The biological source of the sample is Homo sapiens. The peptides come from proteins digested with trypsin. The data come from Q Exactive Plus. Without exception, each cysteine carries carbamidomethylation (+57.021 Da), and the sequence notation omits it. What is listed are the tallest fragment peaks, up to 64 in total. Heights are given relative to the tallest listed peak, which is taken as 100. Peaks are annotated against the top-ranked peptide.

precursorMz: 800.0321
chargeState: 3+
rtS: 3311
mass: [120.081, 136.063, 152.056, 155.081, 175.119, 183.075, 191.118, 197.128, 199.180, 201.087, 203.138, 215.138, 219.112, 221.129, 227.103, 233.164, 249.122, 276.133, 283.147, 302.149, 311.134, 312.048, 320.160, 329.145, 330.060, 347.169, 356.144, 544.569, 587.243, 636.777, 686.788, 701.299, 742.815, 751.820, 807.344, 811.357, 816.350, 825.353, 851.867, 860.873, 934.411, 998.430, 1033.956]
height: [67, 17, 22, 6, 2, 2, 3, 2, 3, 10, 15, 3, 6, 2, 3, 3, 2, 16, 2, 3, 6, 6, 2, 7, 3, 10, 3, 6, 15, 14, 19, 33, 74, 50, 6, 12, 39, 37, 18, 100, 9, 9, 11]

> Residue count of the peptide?
The peptide has 21 residues.

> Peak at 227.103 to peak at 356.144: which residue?
The observed gap, 129.041, agrees with the residue mass of glutamate (E), 129.043.

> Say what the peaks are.
203.14 [y2 +IA] | 227.10 [b2 +PE] | 356.14 [b3 +E] | 587.24 [b10++] | 636.78 [b11++ +V] | 701.30 [b12++ +E] | 751.82 [b13++ +T] | 825.35 [b14++ +F] | 860.87 [b15++ +A] | 934.41 [b16++ +F] | 998.43 [b17++ +Q] | 1033.96 [b18++ +A] | 742.82 [b13-H2O++] | 816.35 [b14-H2O++] | 851.87 [b15-H2O++] | 183.08 [internal AE-H2O] | 191.12 [internal FA-CO] | 201.09 [internal AE] | 219.11 [internal FA] | 221.13 [internal TF-CO] | 249.12 [internal TF] | 276.13 [internal FQ] | 302.15 [internal TFA-H2O] | 311.13 [internal QAE-H2O] | 320.16 [internal TFA] | 329.15 [internal QAE] | 347.17 [internal AFQ] | 120.08 [imm F]

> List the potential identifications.
PEEVHHGEEEVETFAFQAEIA - 99%

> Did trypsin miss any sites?
It has none.

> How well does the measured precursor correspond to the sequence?
Calculated m/z: 800.0326; error: -0.7 ppm.

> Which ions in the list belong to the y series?
y2.

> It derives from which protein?
Heat shock protein HSP 90-beta (HSP90AB1, P08238), residues 2 to 22; it is shared, with other genes numbering 1.